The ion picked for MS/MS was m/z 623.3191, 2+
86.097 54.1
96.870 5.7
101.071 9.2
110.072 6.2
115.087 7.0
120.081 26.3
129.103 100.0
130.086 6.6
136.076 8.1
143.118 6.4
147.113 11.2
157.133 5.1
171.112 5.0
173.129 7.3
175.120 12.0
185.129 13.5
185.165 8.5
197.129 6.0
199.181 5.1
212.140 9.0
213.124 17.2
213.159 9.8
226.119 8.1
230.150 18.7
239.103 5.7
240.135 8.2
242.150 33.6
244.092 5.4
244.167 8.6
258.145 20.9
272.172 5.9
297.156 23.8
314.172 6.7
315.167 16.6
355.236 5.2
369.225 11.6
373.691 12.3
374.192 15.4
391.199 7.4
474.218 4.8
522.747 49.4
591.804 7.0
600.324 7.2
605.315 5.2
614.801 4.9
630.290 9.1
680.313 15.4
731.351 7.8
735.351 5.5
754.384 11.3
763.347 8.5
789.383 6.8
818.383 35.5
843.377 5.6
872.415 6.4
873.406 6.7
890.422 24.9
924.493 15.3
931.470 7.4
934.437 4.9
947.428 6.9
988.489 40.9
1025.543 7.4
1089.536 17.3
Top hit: (cam)-VTGISTM(ox)NPPR
Conf.: 0.80
Other possibilities: none found
Measured neutral mass: 1244.624 Da
Peak annotations:
86.097	immonium L/I
129.103	a_1
143.118	GI-CO internal
171.112	GI internal
175.120	y_1
230.150	a_2
240.135	b_2-H2O
258.145	b_2
272.172	y_2
297.156	b_3-H2O
315.167	b_3
369.225	y_3
614.801	precursor-NH3(2+)
731.351	y_6
754.384	y_7-CH4SO
818.383	y_7
924.493	y_9-CH4SO
931.470	y_8
988.489	y_9
1025.543	y_10-CH4SO
1089.536	y_10

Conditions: Conditions of this sample: organism: Synechococcus; treatment: cyanophage infection. Digestion protease: trypsin. Spectra were recorded on Q Exactive using HCD fragmentation.